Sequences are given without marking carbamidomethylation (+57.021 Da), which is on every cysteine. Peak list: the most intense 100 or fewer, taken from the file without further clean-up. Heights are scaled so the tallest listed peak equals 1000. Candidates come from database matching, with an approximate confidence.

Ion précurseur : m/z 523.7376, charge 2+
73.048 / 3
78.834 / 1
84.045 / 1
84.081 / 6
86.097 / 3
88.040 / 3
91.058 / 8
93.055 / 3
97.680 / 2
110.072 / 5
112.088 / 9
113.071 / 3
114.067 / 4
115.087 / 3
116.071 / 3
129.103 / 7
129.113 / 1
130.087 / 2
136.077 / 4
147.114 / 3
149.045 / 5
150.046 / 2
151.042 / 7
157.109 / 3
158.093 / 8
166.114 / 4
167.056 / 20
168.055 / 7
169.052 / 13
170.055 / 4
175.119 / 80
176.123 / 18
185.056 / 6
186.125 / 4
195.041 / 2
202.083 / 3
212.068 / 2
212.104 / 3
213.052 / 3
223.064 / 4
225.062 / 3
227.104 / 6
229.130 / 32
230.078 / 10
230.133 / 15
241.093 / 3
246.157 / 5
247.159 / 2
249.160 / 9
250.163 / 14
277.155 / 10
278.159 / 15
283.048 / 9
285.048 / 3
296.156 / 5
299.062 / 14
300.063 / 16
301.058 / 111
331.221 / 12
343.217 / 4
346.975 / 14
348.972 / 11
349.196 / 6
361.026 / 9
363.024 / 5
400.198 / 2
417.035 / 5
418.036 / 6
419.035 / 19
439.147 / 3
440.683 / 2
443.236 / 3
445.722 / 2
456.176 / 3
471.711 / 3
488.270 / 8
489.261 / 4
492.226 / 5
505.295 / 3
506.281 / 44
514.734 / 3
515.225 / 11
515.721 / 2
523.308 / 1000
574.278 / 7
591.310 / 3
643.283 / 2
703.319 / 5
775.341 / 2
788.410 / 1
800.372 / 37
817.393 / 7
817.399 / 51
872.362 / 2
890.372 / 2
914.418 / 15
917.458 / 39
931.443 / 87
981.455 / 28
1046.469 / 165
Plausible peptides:
1) DNPEMERR 0.99
PTMs: none | Elemental formula: C40H67N15O16S | Monoisotopic mass: 1045.4611 Da | Backbone bonds with an ion: 5 of 7 | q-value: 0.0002 | Protein match: Phosphoribosylformylglycinamidine synthase (purL, A0AAW6NS04) | Protein positions: 473-480 | Residues whose order the peaks leave open: P3-E4, M5-E6
Assignments: y1 (175.119), y2 (331.221), y4 (591.310), y4^2+ (296.156), y6 (817.399), y7 (931.443), b2 (230.078), b4 (456.176), b7 (872.362), y1-18 (157.109), y1-17 (158.093), y3-17 (443.236), y4-17 (574.278), y5-17 (703.319), y6-17 (800.372), y6-18^2+ (400.198), y7-17 (914.418), b2-18 (212.068), b2-17 (213.052), b4-17 (439.147), a1 (88.040), a2 (202.083), parent-18^2+ (514.734), parent-17^2+ (515.225), parent (1046.469), immonium E-18 (84.045), immonium R-17 (112.088), immonium R (129.113), y1 isotope (176.123)

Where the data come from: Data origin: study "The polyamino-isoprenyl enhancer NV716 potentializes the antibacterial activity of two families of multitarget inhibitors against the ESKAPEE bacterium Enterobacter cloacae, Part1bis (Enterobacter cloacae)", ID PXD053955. The sample comes from Enterobacter cloacae. Enzyme used for proteolysis: trypsin. Data were collected on Q Exactive Plus. Where isotope peaks gave a fragment's charge, it was converted to its singly charged m/z.